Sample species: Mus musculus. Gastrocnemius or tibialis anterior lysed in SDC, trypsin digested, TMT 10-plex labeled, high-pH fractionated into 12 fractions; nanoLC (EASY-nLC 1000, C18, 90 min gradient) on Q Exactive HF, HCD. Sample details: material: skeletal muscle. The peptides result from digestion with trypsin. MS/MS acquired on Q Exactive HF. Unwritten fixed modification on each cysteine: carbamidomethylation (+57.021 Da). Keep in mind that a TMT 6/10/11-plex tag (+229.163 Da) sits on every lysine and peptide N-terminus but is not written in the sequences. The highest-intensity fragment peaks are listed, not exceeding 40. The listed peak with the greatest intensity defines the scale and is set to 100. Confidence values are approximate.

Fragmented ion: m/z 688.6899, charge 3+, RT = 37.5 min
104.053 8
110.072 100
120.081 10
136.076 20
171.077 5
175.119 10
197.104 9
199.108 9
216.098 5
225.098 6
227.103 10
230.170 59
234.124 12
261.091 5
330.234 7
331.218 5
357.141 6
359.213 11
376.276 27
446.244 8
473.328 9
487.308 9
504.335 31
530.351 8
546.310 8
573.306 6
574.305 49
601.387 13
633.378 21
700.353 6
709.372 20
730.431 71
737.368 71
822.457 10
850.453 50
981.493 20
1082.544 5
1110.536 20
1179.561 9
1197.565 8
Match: ESQYLMESHPEQK
Confidence: 99%
PTMs: only the fixed ones; Intensity explained: 88%; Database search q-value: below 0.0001; Protein: Spectrin beta chain, erythrocytic (Sptb, P15508); Protein positions: 1009-1021; Organism: Mus musculus; Measured neutral mass: 2063.048 Da; Order taken from the database: none
Fragment annotation: 110.072 = Imm-H, 730.431 = y4, 737.368 = b4, 230.170 = intact tag, 850.453 = b5, 574.305 = b3, 504.335 = y2, 376.276 = y1, 633.378 = y3, 981.493 = b6, 709.372 = a4, 136.076 = Imm-Y, 1110.536 = b7, 359.213 = b1, 227.103 = internal-PE, 822.457 = a5, 1179.561 = b8-H2O, 487.308 = y2-NH3, 197.104 = internal-SH-CO, 199.108 = internal-PE-CO, 546.310 = a3, 104.053 = Imm-M, 1197.565 = b8, 446.244 = b2, 225.098 = internal-SH, 1082.544 = a7, 216.098 = internal-SQ, 331.218 = a1, 261.091 = internal-ME